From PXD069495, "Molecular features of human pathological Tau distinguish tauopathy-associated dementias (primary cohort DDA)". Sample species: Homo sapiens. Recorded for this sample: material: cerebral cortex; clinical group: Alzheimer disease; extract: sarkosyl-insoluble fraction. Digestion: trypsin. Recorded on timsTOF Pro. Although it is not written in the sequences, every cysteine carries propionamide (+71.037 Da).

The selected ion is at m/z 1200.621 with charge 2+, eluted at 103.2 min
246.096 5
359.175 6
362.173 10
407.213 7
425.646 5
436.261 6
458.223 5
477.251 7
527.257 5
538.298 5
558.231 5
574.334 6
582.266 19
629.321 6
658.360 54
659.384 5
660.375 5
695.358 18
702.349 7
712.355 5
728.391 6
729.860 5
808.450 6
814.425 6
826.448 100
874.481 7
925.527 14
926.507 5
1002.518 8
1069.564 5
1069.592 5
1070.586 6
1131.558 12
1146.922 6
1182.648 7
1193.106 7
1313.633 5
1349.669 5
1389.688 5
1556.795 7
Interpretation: FVDVLGLEEESLGSVPAPACALL
Certainty: good, 90%
Monoisotopic mass: 2399.2294 Da | Share of listed intensity explained: 55% | Bonds covered: 9 of 22 | From protein: Ubiquitin carboxyl-terminal hydrolase isozyme L1 (UCHL1, P09936) | Residues: 28-50 | Species: Homo sapiens | Neutral mass: 2399.227 Da | Termini: one end was not made by the enzyme | Stretches of unproven order: F1-D3, V4-L5, G6-E9, G13-S14, P16-A17, P18-L23
Peak identities: 359.175 internal CAL, 362.173 b3, 574.334 b5, 658.360 y6, 826.448 y8, 925.527 y9, 1002.518 b9, 1069.564 y11, 1131.558 b10, 1182.648 y12, 1556.795 b15-H2O